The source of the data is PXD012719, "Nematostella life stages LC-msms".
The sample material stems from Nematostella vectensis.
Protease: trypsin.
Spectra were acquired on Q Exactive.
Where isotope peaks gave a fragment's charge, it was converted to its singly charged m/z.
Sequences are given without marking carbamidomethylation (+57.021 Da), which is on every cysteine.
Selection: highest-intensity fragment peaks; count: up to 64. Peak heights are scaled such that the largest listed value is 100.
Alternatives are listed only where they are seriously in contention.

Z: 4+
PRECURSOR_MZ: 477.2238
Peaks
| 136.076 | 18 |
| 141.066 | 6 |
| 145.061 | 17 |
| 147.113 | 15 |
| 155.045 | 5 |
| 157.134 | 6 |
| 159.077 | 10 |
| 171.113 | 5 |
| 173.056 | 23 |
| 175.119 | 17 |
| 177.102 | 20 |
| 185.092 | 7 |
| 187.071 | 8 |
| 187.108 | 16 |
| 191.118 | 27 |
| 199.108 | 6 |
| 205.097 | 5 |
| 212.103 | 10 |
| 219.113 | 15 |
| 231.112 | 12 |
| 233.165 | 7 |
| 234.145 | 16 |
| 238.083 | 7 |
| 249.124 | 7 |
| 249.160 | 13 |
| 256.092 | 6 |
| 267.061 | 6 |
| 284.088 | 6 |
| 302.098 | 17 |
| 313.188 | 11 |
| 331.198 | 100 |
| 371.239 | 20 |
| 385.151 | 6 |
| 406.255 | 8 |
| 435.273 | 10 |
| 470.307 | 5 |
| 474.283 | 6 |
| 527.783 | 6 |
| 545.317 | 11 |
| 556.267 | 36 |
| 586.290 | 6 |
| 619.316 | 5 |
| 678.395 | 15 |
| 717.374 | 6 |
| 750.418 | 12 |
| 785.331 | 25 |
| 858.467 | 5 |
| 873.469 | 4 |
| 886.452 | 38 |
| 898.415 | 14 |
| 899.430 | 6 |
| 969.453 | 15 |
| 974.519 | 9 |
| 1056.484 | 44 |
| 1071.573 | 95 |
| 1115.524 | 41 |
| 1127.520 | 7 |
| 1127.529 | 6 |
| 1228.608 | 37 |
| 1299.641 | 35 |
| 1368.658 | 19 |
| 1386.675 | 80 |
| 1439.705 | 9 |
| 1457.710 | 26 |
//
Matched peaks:
y1 +K 147.113
y2 +S 234.145
y3 +P 331.198
y7 886.452
y9 +ND 1115.524
y10 +I 1228.608
y11 +A 1299.641
y12 +S 1386.675
y13 +A 1457.710
b2 +DG 173.056
b3 +E 302.098
y3-H2O 313.188
y12-H2O 1368.658
y13-H2O 1439.705
b2-H2O 155.045
b3-H2O 284.088
a2 145.061
internal AS-H2O 141.066
internal AS 159.077
internal PS 185.092
internal GE 187.071
internal FA-CO 191.118
internal FA 219.113
Proposed sequence: DGEFASAINDHRFDPSK, probability 99%
Calculated mass: 1904.8653 Da
Error: +0.4 ppm
Matched intensity: 51%
Bond coverage: 11 of 16
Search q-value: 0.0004
From protein: Phytanoyl-CoA dioxygenase (NEMVEDRAFT_v1g238707, A7RJA0)
Residues: 220-236
Taxon: Nematostella vectensis
Measured neutral mass: 1904.866 Da